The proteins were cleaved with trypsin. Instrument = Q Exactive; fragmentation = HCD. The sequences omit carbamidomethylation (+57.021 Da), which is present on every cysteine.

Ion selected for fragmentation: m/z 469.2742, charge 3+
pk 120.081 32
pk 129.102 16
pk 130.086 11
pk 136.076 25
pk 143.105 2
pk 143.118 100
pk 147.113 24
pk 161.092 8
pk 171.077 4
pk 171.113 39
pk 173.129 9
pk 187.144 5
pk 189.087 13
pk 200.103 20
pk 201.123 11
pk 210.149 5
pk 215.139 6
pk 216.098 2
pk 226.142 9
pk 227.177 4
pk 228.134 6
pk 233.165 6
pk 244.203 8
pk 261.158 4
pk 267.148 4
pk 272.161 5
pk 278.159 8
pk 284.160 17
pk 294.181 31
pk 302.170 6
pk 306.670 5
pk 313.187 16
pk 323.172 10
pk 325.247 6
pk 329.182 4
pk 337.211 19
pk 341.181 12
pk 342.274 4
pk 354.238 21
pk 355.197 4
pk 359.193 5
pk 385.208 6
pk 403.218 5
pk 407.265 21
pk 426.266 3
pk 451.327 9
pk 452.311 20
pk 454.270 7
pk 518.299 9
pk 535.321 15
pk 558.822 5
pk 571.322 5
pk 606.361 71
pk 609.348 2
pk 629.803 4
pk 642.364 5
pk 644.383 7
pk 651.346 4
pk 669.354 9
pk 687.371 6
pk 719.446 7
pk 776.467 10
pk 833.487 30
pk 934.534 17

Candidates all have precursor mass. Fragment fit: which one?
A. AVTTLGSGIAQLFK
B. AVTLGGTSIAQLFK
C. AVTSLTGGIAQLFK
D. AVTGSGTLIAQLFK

C, that is, AVTSLTGGIAQLFK.

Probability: 99%
Annotation:
a2	143.118
y5	606.361
b2	171.113
imm(F)	120.081
y2	294.181
y8	833.487
y1	147.113
y3	407.265
internal AQ	200.103
internal TSL-H2O	284.160
y9	934.534
internal IAQ	313.187
y1-H2O	129.102
y4	535.321
internal TS	189.087
b4-H2O	341.181
y1-NH3	130.086
internal VT	201.123
y7	776.467
internal VT-CO	173.129
y4-NH3	518.299
b8-H2O	669.354
internal TS-CO	161.092
y6	719.446
b5-H2O	454.270
b8	687.371
internal LT	215.139
internal GGI	228.134
internal TSL	302.170
internal LF-CO	233.165
b3	272.161
internal TSLT	403.218
internal LT-CO	187.144
y11-H2O++	558.822
b4	359.193
internal TS-H2O	171.077
internal LF	261.158
internal LTGG	329.182
internal TGG	216.098
y12-H2O++	609.348